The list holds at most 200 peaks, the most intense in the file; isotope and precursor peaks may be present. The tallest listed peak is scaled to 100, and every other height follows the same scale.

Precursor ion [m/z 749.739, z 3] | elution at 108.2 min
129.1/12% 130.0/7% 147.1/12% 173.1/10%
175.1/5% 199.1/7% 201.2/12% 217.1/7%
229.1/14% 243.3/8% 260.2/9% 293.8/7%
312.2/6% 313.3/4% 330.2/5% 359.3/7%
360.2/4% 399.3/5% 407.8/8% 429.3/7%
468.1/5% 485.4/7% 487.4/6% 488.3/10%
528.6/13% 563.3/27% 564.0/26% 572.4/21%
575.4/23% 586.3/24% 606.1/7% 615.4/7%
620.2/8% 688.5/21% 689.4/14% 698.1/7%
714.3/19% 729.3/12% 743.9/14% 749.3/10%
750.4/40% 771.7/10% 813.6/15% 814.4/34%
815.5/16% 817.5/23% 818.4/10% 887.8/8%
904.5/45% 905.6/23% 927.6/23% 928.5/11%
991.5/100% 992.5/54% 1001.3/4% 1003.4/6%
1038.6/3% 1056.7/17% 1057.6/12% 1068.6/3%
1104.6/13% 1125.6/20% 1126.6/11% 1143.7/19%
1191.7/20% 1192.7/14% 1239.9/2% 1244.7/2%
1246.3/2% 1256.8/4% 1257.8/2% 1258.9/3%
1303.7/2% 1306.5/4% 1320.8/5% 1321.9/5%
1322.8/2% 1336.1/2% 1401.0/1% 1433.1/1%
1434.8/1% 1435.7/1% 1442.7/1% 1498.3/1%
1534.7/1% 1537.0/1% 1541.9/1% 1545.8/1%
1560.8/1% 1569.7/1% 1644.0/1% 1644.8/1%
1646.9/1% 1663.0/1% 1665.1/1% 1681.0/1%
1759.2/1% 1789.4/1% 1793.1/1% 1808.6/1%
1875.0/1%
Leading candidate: LDVKQTELESLSSELSEVLK
Confidence: 99%
Mods: none
Chemical formula: C97H167N23O37
Theoretical neutral mass: 2246.1893 Da
Matched intensity: 67%
Bonds covered: 14 of 19
Taxon: Homo sapiens
Measured neutral mass: 2246.195 Da
Ions assigned: 991.5 y9, 992.5 y9 M+1, 904.5 y8, 814.4 b7, 563.3 b10-18^2, 927.6 b8, 905.6 y8 M+1, 575.4 y5, 817.5 y7, 688.5 y6, 572.4 b10^2, 1191.7 y11, 1125.6 b10-18, 1143.7 b10, 1056.7 b9, 815.5 b7 M+1, 1192.7 y11 M+1, 743.9 prec-18^3, 229.1 b2, 1104.6 y10, 129.1 y1-18, 1057.6 b9 M+1, 201.2 a2, 147.1 y1, 928.5 b8 M+1, 1126.6 b10-18 M+1, 771.7 b14-18^2, 488.3 y4, 818.4 y7 M+1, 260.2 y2, 243.3 y2-17, 407.8 b7^2, 359.3 y3, 1320.8 y12, 1321.9 y12 M+1, 1001.3 y18-18^2, 1256.8 b11, 1038.6 b9-18, 1257.8 b11 M+1, 1303.7 y12-17

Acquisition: Biological source: Homo sapiens. Sample details: strain: MDA-MB-231; material: cell lysate; treatment: plated on fibrillar type I collagen; time: 90 min on collagen; extract: anti-GFP immunoprecipitation (GFP-Trap), on-bead digest. Cleaved with trypsin. For these measurements the instrument was Orbitrap Fusion and fragmentation was done by HCD. Fragments were measured at unit resolution, so match them within 0.5 m/z.